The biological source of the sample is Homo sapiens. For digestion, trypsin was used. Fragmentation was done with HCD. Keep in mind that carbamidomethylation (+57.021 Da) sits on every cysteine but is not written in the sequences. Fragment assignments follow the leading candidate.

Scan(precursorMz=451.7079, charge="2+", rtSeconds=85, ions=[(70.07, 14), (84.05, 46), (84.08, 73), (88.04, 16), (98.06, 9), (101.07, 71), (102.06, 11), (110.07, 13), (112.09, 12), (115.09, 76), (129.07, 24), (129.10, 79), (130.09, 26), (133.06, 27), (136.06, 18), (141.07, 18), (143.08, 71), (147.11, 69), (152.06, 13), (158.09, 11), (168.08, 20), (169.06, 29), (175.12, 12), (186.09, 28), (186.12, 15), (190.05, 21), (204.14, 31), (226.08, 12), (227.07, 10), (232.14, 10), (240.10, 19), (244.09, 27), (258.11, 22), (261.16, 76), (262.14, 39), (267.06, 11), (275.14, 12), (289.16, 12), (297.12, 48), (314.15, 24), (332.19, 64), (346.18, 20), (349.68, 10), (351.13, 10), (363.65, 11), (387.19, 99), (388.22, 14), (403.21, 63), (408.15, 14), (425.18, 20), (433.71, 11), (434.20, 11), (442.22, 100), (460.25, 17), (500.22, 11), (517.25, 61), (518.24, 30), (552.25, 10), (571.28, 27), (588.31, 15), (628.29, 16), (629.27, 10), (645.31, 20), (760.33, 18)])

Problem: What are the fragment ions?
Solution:
| m/z | ion |
|---|---|
| 115.09 | a2 |
| 101.07 | imm(Q) |
| 143.08 | b2 |
| 403.21 | y5 |
| 517.25 | y6 |
| 84.05 | imm(Q-NH3) |
| 258.11 | b3 |
| 346.18 | y4 |
| 645.31 | y7 |
| 240.10 | b3-H2O |
| 760.33 | y8 |
| 88.04 | imm(D) |
| 628.29 | y7-NH3 |
| 175.12 | y1 |
| 112.09 | imm(R-NH3) |
| 289.16 | y3 |
| 158.09 | y1-NH3 |
| 500.22 | y6-NH3 |
| 232.14 | y2 |

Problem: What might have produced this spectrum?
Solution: AADQNGGGGR (prob. 0.99)

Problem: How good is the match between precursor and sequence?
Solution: Since the calculated m/z is 451.7074, the error works out to +1.2 ppm.

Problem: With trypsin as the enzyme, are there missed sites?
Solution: Missed sites: 0.

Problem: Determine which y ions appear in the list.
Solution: y1, y2, y3, y4, y5, y6, y7 and y8.

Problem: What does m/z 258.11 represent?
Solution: The identity of the m/z 258.11 peak is b3: the first 3 residues (AAD), charge 1+.